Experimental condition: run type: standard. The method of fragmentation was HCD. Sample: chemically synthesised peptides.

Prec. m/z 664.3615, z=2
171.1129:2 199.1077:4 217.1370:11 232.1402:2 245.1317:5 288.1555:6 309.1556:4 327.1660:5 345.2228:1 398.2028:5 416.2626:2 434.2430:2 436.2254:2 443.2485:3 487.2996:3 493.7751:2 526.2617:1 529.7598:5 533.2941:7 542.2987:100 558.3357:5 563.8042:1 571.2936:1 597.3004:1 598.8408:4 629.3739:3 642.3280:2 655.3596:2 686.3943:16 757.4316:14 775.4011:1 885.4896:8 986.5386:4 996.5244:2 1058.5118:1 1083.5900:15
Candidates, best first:
1) MLPTQAGAAAALGR, probability 0.99
PTMs: none | Elemental formula: C56H98N18O17S | Mass error: +0.5 ppm | Matched intensity: 92% | Residues the ladder does not order: G13-R14
Peak labels: y(2)+ at 232.1402 | y(3)+ at 345.2228 | y(4)+ at 416.2626 | y(5)+ at 487.2996 | y(6)+ at 558.3357 | y(7)+ at 629.3739 | y(8)+ at 686.3943 | y(9)+ at 757.4316 | y(10)+ at 885.4896 | y(10)++ at 443.2485 | y(11)+ at 986.5386 | y(11)++ at 493.7751 | y(12)+ at 1083.5900 | y(12)++ at 542.2987 | y(13)++ at 598.8408 | b(2)+ at 245.1317 | b(5)+ at 571.2936 | b(6)+ at 642.3280 | y(12)-H2O++ at 533.2941 | a(2)+ at 217.1370 | precursor-H2O++ at 655.3596 | LG internal at 171.1129 | PT internal at 199.1077 | PTQ-H2O internal at 309.1556 | PTQ internal at 327.1660 | PTQA internal at 398.2028 | PTQAGA internal at 526.2617